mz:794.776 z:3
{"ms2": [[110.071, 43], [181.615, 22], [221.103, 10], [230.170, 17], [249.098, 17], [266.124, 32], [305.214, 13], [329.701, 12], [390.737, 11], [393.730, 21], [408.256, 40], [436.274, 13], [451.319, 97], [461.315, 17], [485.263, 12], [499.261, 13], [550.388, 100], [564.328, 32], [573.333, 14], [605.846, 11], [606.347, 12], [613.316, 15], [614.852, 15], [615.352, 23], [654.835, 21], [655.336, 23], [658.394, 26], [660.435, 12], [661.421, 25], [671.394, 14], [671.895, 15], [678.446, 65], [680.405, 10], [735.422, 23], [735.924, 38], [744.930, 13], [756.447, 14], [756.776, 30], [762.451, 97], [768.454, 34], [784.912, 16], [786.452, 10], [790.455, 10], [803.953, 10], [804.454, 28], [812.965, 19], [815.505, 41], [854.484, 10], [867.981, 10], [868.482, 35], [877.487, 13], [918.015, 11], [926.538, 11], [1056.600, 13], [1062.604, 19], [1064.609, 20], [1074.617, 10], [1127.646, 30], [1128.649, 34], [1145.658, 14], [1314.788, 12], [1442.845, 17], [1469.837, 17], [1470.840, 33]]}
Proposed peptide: (tmtpro)-RQS(ph)QLIDTLQHQVK(tmtpro) (prob. 99%)
PTMs: a TMTpro tag on the N-terminus, phosphorylation on S3 and a TMTpro tag on K14; Elemental formula: C88[13C]14H175N26[15N]4O32P; Explained intensity: 59%; Backbone bonds with an ion: 7 of 13; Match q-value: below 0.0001; Protein: Uveal autoantigen with coiled-coil domains and ankyrin repeats (UACA, Q9BZF9); Position in protein: 1351-1364; Residues the ladder does not order: Q2-L5, I6-D7, T8-Q10
Explained peaks: y1 451.319, y2 550.388, y3 678.446, y4 815.505, y4 2+ 408.256, b1 461.315, b5 2+ 499.261, b7 2+ 613.316, y3-H2O 660.435, y3-NH3 661.421, y5-NH3 926.538, b3-H3PO4 658.394, b3-H3PO4 2+ 329.701, b4-H3PO4 786.452, b4-H3PO4 2+ 393.730, b7-H3PO4 1127.646, b7-H3PO4 2+ 564.328, b8-H3PO4 2+ 614.852, b8-H2O 2+ 654.835, b9-H3PO4 2+ 671.394, b10-H3PO4 1469.837, b10-H3PO4 2+ 735.422, b11-H3PO4 2+ 803.953, b12-H3PO4 2+ 867.981, internal QH 266.124, H immonium 110.071, tag ion 305.214, b8-H3PO4 2+ 13C 615.352, b8-H2O 2+ 13C 655.336, b9-H3PO4 2+ 13C 671.895, b10-H3PO4 2+ 13C 735.924, b7-H3PO4 13C 1128.649

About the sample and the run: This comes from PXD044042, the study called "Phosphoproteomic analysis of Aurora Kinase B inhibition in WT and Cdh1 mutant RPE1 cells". Sample origin: Homo sapiens. Sample conditions: strain: RPE1; material: cells; tmt mix: wild type and Cdh1 mutant, barasertib and untreated. The digestion used trypsin. Fragmentation: HCD; instrument: Orbitrap Eclipse.